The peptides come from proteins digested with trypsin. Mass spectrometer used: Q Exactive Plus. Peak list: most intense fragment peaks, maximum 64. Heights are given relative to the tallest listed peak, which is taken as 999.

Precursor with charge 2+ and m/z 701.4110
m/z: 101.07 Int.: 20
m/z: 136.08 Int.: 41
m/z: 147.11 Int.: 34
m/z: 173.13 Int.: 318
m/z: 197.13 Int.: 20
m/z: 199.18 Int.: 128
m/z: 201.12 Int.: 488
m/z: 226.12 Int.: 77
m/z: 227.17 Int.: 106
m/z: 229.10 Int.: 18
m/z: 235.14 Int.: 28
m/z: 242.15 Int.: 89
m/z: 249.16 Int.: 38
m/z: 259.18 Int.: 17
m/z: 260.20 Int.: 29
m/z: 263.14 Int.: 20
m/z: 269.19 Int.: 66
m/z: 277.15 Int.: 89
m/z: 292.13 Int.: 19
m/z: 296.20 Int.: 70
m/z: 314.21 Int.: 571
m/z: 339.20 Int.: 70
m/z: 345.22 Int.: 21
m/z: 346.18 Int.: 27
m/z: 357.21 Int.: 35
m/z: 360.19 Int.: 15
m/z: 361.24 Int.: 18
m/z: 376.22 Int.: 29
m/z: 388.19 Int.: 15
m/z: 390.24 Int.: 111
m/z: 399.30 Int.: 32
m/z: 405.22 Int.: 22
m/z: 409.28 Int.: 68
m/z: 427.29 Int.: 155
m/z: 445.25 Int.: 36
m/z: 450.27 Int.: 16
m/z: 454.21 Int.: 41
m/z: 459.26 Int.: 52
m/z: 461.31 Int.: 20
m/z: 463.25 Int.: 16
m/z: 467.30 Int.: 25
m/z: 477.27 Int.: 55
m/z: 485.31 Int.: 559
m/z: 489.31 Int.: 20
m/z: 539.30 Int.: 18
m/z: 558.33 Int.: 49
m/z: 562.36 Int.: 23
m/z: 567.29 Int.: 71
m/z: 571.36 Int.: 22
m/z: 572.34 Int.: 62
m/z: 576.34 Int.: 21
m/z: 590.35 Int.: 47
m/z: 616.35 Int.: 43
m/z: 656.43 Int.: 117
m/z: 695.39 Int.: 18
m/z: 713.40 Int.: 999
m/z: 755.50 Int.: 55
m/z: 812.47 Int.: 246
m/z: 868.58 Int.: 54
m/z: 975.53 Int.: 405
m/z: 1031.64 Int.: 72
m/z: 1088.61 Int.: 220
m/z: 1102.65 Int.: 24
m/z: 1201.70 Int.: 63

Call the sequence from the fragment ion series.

For the precursor at m/z 701.4110 in charge state 2+, the neutral mass is 1400.807 Da.

y series, reading in from the C-terminus, initial value water plus a proton (19.018):
y1 147.11: +128.09 = K
y2 260.20: +113.09 = L/I
y4 485.31: +225.11 = possibly P + Q
y5 616.35: +131.04 = M
y6 713.40: +97.05 = P
y7 812.47: +99.07 = V
y8 975.53: +163.06 = Y
y9 1088.61: +113.08 = L/I
y10 1201.70: +113.09 = L/I
Remaining mass between the last y ion and MH+: 200.11 = possibly L/I + S, or T + V

Here is the b series, read from the N-terminus and starting from a proton (1.007):
b2 201.12: +200.11 = possibly L/I + S, or T + V
b3 314.21: +113.09 = L/I
b4 427.29: +113.08 = L/I
b5 590.35: +163.06 = Y

From these steps alone: <gap 200.11>LLYVPM<gap 225.11>LK. I and L are not distinguished.

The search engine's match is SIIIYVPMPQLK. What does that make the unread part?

The gap of 200.11 is SI, calculated 200.116.
The gap of 225.11 is PQ, calculated 225.111.
The peptide's calculated mass is 1400.810 Da.

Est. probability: 0.99
Ion assignments: 713.40 y6; 314.21 b3; 485.31 y4; 201.12 b2; 975.53 y8; 173.13 a2; 812.47 y7; 1088.61 y9; 427.29 b4; 199.18 II-CO internal; 390.24 IIY internal; 227.17 II internal; 277.15 IY internal; 242.15 QL internal; 226.12 PQ internal; 567.29 PMPQL internal; 296.20 b3-H2O; 339.20 PQL internal; 409.28 b4-H2O; 1201.70 y10; 572.34 b5-H2O; 590.35 b5; 616.35 y5; 136.08 immonium Y; 454.21 PMPQ internal; 249.16 IY-CO internal; 357.21 y6^2; 147.11 y1; 399.30 a4; 260.20 y2; 376.22 IYV internal; 235.14 YV-CO internal; 467.30 y4-H2O; 562.36 a5; 263.14 YV internal; 101.07 immonium Q; 489.31 IIYV internal; 197.13 VP internal; 229.10 PM internal; 360.19 YVP internal